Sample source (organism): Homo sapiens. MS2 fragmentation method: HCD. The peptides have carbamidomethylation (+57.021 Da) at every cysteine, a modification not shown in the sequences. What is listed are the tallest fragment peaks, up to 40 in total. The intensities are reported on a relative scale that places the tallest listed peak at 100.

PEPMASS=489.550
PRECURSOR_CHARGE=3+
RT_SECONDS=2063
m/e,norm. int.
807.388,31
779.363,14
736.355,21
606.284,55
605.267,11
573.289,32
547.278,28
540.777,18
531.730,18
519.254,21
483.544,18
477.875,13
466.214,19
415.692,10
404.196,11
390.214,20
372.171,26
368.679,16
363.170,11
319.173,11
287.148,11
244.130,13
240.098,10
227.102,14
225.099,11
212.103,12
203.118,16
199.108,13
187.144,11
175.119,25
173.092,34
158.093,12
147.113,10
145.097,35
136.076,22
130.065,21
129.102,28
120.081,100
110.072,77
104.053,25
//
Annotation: 175.119 y1, 319.173 y3, 390.214 y4, 519.254 y5, 606.284 y6, 372.171 y7^2+, 415.692 y8^2+, 466.214 y9^2+, 531.730 y10^2+, 605.267 y11^2+, 158.093 y1-NH3, 363.170 y7-H2O^2+, 240.098 b2-H2O, 483.544 parent-H2O^3+, 225.099 int. SH, 104.053 imm. M, 110.072 imm. H, 120.081 imm. F
Candidate: QEFMTSHSEAGSR
Assignment confidence: 99%
Molecular formula: C59H91N19O23S
Monoisotopic mass: 1465.6256 Da
Bond coverage: 10 of 12